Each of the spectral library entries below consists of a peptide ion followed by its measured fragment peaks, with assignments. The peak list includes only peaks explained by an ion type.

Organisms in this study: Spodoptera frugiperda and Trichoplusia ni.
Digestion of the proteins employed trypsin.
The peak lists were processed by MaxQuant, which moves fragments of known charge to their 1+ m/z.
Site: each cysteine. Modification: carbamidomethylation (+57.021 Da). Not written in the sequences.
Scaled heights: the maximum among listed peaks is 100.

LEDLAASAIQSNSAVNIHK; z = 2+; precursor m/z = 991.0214
110.072: 16.1 "immonium H"
129.102: 10.1 "y1-18"
130.086: 4.7 "y1-17"
147.113: 8.0 "y1"
157.134: 8.8 "internal LA-28"
184.073: 3.4 "internal SN-18"
185.129: 17.6 "internal LA"
201.123: 8.6 "internal DL-28"
202.082: 16.1 "internal SN"
212.103: 7.1 "internal AAS-18"
215.139: 14.2 "a2"
229.118: 13.8 "internal DL"
230.114: 5.3 "internal AAS"
242.150: 7.1 "internal IQ"
243.134: 25.3 "b2"
245.077: 10.1 "internal ED"
256.166: 9.3 "internal LAA"
266.161: 22.6 "y2-18"
284.172: 39.6 "y2"
300.154: 31.9 "internal DLA"
340.150: 13.1 "b3-18"
343.199: 6.1 "internal LAAS"
358.161: 100.0 "b3"
365.193: 5.4 "internal NIH"
371.191: 14.6 "internal DLAA"
397.256: 8.1 "y3"
429.198: 26.6 "internal EDLA"
443.251: 13.7 "a4"
471.245: 12.6 "b4"
494.271: 6.5 "y4-17"
511.302: 33.7 "y4"
514.289: 9.7 "a5"
542.283: 12.4 "b5"
610.368: 11.1 "y5"
613.320: 7.6 "b6"
681.407: 5.9 "y6"
682.338: 13.8 "b7-18"
700.357: 5.0 "b7"
753.382: 9.7 "b8-18"
768.436: 11.2 "y7"
771.392: 8.2 "b8"
882.485: 12.0 "y8"
952.478: 8.0 "y9-17"
969.511: 34.5 "y9"
1079.557: 6.6 "y10-18"
1080.543: 32.8 "y10-17"
1097.570: 25.1 "y10"
1192.638: 5.2 "y11-18"
1210.652: 33.0 "y11"
1264.668: 5.1 "y12-17"
1281.692: 25.6 "y12"
1350.710: 8.7 "y13-18"
1368.725: 41.8 "y13"
1421.744: 10.6 "y14-18"
1439.759: 34.3 "y14"
1510.801: 16.9 "y15"
Confidence: very strong, 99%

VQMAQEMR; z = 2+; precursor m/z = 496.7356
112.087: 3.1 "immonium R-17"
158.092: 10.0 "y1-17"
175.091: 2.6 "internal MA-28"
175.119: 34.8 "y1"
200.103: 6.0 "internal AQ"
200.139: 39.0 "a2"
203.085: 2.5 "internal MA"
211.107: 25.5 "b2-17"
228.134: 47.6 "b2"
240.097: 7.7 "internal QE-18"
243.079: 2.5 "internal EM-18"
258.106: 13.2 "internal QE"
261.089: 3.7 "internal EM"
289.133: 6.2 "y2-17"
306.159: 31.9 "y2"
329.145: 3.8 "internal AQE"
331.143: 6.5 "internal QMA"
359.177: 1.8 "b3"
371.137: 3.2 "internal QEM-18"
389.147: 2.2 "internal QEM"
418.177: 2.1 "y3-17"
435.201: 9.2 "y3"
460.185: 5.6 "internal MAQE"
545.248: 3.5 "y4-18"
546.234: 6.2 "y4-17"
563.259: 13.9 "y4"
617.271: 3.7 "y5-17"
634.296: 44.8 "y5"
748.305: 2.6 "y6-17"
765.336: 100.0 "y6"
875.383: 20.9 "y7-18"
876.369: 19.3 "y7-17"
893.396: 9.5 "y7"
Confidence: very strong, 99%

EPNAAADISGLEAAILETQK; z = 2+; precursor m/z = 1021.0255
129.102: 12.4 "y1-18"
130.087: 7.5 "y1-17"
147.113: 18.7 "y1"
158.092: 4.8 "internal NA-28"
173.128: 7.9 "internal IS-28"
186.088: 8.2 "internal NA"
199.108: 10.1 "a2"
201.123: 9.6 "internal IS"
209.092: 4.8 "b2-18"
212.103: 8.5 "internal PN"
215.139: 20.9 "internal LE-28"
227.103: 13.7 "b2"
229.116: 6.1 "internal DI"
230.113: 5.0 "internal TQ"
243.134: 23.8 "internal LE"
258.145: 11.4 "y2-17"
283.139: 10.2 "internal PNA"
323.135: 100.0 "b3-18"
341.145: 6.0 "b3"
376.219: 17.0 "y3"
394.172: 96.5 "b4-18"
412.179: 5.5 "b4"
425.213: 3.5 "internal PNAAA"
455.226: 4.0 "a5"
465.209: 51.6 "b5-18"
483.221: 6.0 "b5"
487.255: 6.5 "y4-18"
505.263: 16.6 "y4"
536.245: 13.4 "b6-18"
540.239: 4.5 "internal PNAAAD"
618.347: 26.8 "y5"
651.273: 8.3 "b7-18"
669.278: 4.6 "b7"
731.429: 13.8 "y6"
764.355: 4.6 "b8-18"
802.466: 9.4 "y7"
873.506: 8.3 "y8"
1002.544: 8.4 "y9"
1115.628: 4.5 "y10"
1172.657: 7.6 "y11"
1259.686: 26.5 "y12"
1372.780: 4.9 "y13"
1487.796: 10.0 "y14"
1558.833: 12.9 "y15"
Confidence: very strong, 99%

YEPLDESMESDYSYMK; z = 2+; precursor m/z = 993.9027
129.102: 34.1 "y1-18"
130.086: 13.7 "y1-17"
136.076: 100.0 "immonium Y"
147.113: 28.7 "y1"
265.118: 66.0 "a2"
278.153: 24.7 "y2"
293.113: 45.0 "b2"
326.170: 81.0 "internal PLD"
332.108: 7.3 "internal DES"
348.122: 6.4 "internal ESM"
441.218: 17.6 "y3"
455.213: 32.2 "internal EPLD"
528.249: 27.4 "y4"
542.247: 9.9 "internal PLDES"
691.312: 33.5 "y5"
806.342: 11.1 "y6"
893.372: 32.5 "y7"
1004.394: 16.9 "y8-18"
1022.411: 35.3 "y8"
1153.451: 28.8 "y9"
1240.484: 47.7 "y10"
1369.521: 26.6 "y11"
1484.554: 66.0 "y12"
1597.639: 15.7 "y13"
1676.672: 11.5 "y14-18"
1694.687: 77.1 "y14"
Confidence: very strong, 99%